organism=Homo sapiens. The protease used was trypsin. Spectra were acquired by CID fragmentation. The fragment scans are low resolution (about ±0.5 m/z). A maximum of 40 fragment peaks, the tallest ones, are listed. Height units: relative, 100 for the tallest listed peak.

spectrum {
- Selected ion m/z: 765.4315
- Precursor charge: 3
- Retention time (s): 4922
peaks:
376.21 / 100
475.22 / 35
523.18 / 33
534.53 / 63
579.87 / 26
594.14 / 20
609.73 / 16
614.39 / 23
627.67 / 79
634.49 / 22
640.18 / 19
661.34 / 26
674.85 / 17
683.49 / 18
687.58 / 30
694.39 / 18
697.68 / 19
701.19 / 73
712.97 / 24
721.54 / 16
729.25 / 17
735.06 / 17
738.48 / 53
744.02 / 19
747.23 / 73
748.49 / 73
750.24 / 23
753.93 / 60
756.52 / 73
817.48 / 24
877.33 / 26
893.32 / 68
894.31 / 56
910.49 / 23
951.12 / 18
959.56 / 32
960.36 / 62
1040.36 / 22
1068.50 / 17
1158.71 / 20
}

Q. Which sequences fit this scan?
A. [TMT6plex]-LALFNSAIVMQESGEVK[TMT6plex], probability 0.99

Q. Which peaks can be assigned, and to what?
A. 376.21 y1, 748.49 y5, 960.36 b16(2+), 753.93 y12(2+), 475.22 y2, 661.34 y4, 579.87 b9(2+), 877.33 y6, 817.48 b13(2+), 910.49 b15(2+), 1158.71 b9, 951.12 b16-H2O(2+), 674.85 y10(2+)